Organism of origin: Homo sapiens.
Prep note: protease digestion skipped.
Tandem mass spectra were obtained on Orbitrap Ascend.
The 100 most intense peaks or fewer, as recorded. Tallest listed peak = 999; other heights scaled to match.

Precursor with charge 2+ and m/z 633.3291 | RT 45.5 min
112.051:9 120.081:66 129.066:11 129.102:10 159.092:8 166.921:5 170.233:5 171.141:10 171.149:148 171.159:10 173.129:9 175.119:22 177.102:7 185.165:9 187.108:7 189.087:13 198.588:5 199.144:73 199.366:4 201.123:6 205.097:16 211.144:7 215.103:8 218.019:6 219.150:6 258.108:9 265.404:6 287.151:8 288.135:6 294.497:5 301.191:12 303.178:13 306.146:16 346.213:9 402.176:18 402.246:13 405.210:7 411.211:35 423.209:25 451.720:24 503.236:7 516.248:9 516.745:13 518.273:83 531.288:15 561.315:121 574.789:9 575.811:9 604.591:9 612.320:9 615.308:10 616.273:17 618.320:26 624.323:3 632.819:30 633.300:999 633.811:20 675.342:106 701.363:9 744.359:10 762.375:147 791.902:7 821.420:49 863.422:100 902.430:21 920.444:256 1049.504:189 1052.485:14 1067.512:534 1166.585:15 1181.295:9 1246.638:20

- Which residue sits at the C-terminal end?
  Arginine, i.e. R.

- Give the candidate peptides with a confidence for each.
  1. VVFGTSGSEVQR - confident, 99%

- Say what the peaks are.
  y10 = 1067.512 | y9 = 920.444 | y10-18 = 1049.504 | a2 = 171.149 | y7 = 762.375 | y6 = 675.342 | y8 = 863.422 | b2 = 199.144 | immonium F = 120.081 | y5 = 618.320 | y8-18^2 = 423.209 | y9-18^2 = 451.720 | y1 = 175.119 | y9-18 = 902.430 | int FGT = 306.146 | int FG = 205.097 | y11 = 1166.585 | y4 = 531.288 | y3 = 402.246 | y2 = 303.178 | int TS = 189.087 | y7-18 = 744.359 | b3 = 346.213 | y11-18^2 = 574.789 | int VFGT = 405.210 | int FG-28 = 177.102 | int FGT-18 = 288.135 | precursor-18^2 = 624.323

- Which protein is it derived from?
  NHL repeat-containing protein 2 (NHLRC2, Q8NBF2), residues 341 to 352.

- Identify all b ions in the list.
  b2 and b3.

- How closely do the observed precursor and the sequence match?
  We calculate m/z 633.3279, so the error is +2.0 ppm.

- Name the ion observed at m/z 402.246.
  m/z 402.246, ion y3, the last 3 residues (VQR), charge 1+.